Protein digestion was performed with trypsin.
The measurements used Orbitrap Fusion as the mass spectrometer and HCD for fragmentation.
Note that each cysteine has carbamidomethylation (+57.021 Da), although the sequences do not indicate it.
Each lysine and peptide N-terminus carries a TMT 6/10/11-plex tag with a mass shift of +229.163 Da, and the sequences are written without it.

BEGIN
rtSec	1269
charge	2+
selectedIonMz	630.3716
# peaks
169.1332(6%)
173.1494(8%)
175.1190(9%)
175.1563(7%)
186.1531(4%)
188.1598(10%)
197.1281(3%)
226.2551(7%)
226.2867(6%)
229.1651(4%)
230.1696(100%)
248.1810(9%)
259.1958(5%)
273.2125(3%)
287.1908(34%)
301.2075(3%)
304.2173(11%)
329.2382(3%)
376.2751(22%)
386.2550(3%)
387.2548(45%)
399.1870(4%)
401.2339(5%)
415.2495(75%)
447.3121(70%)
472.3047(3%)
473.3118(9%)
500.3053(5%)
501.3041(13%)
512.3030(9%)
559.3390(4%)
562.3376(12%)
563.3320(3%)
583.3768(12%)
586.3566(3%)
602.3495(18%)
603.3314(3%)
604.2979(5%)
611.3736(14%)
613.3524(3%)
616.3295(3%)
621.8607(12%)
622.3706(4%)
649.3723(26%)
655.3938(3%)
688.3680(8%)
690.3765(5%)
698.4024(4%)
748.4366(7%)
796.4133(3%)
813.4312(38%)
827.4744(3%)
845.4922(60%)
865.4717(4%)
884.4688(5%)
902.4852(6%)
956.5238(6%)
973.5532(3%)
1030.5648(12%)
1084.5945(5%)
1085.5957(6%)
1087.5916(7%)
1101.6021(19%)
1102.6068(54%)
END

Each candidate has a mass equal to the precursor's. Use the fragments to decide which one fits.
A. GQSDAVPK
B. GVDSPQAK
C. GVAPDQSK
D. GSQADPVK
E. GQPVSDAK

(E)
For the b and y ions, the match counts are 6 for A, 7 for B, 5 for C, 4 for D and 14 for E.

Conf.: near certain, 99%
Annotated peaks: 230.1696 [intact tag], 415.2495 [b(2)], 447.3121 [y(2)], 845.4922 [y(6)], 387.2548 [a(2)], 813.4312 [b(6)], 287.1908 [b(1)], 649.3723 [y(4)], 376.2751 [y(1)], 611.3736 [b(4)], 562.3376 [y(3)], 583.3768 [a(4)], 621.8607 [parent-NH3 2+], 512.3030 [b(3)], 748.4366 [y(5)], 956.5238 [y(7)-NH3], 169.1332 [internal PV-CO], 259.1958 [a(1)], 884.4688 [b(7)], 399.1870 [internal PVSD], 698.4024 [b(5)], 197.1281 [internal PV], 827.4744 [y(6)-H2O], 973.5532 [y(7)]